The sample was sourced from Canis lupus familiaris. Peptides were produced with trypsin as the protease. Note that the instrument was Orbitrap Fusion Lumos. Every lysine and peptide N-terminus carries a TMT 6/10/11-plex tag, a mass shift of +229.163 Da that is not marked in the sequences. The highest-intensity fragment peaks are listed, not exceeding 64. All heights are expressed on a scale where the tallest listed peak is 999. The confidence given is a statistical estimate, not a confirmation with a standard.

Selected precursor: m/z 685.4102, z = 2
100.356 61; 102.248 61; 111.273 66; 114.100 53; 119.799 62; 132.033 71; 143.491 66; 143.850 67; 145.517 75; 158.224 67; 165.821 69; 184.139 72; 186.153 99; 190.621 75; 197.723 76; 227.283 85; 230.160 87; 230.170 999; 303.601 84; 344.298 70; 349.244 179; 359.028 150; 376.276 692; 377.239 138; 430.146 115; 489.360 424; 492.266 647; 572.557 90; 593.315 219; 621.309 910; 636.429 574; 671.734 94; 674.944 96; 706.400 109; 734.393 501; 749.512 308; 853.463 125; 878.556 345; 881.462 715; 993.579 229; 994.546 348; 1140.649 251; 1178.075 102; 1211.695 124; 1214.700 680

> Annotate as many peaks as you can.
{"376.276": "y1", "489.360": "y2", "636.429": "y3", "749.512": "y4", "878.556": "y5", "993.579": "y6", "377.239": "b1", "492.266": "b2", "621.309": "b3", "734.393": "b4", "881.462": "b5", "994.546": "b6", "349.244": "a1", "593.315": "a3", "706.400": "a4", "853.463": "a5", "230.170": "whole tag"}

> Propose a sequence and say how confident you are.
FDEIFLK, near certain, 99%